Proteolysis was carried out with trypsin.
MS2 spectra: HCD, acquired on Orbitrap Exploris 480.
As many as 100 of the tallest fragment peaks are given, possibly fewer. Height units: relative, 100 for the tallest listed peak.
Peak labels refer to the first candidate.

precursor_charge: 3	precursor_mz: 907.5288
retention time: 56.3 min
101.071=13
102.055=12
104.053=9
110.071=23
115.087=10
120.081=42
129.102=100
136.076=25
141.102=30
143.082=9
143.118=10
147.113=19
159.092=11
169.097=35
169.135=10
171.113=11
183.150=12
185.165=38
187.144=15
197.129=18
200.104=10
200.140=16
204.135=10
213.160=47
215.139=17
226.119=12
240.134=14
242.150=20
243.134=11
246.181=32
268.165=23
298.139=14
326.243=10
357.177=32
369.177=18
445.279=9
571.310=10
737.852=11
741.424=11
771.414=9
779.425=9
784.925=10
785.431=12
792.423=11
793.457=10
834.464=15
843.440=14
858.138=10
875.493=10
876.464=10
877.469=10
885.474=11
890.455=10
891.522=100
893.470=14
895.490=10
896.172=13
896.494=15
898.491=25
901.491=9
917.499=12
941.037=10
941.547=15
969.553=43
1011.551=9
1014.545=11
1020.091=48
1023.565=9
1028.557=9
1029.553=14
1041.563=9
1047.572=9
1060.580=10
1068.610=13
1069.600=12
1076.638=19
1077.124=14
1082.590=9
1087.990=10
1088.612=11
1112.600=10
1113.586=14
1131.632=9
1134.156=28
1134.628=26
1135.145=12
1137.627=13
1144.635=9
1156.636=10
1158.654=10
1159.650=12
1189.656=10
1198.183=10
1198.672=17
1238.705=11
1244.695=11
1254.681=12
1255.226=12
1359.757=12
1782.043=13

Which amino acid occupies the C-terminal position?
Residue: lysine (K).

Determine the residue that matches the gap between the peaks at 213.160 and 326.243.
The difference is 113.083, which corresponds to leucine or isoleucine (L/I), residue mass 113.084.

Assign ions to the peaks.
- 147.113: y1 +K
- 204.135: y2 +G
- 445.279: y5 +AGL
- 1060.580: y11
- 1131.632: y12 +A
- 1244.695: y13 +L
- 1359.757: y14 +D
- 1782.043: y18
- 891.522: y18(2+)
- 941.037: y19(2+) +V
- 969.553: y20(2+) +G
- 1020.091: y21(2+) +T
- 1076.638: y22(2+) +L
- 1134.156: y23(2+) +D
- 1198.183: y24(2+) +Q
- 213.160: b2 +IV
- 326.243: b3 +L
- 129.102: y1-H2O
- 834.464: y17-NH3(2+)
- 1189.656: y24-NH3(2+)
- 185.165: a2
- 242.150: int(AVA)
- 357.177: int(LQD)
- 101.071: imm. Q
- 104.053: imm. M
- 941.547: y19(2+) iso1

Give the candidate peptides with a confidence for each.
IVLQDLTGVPLLVDLAAMRSAVAGLGK (confidence 0.99)

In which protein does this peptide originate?
Aconitate hydratase (Amuc_0904, B2UQK1), residues 84 to 110.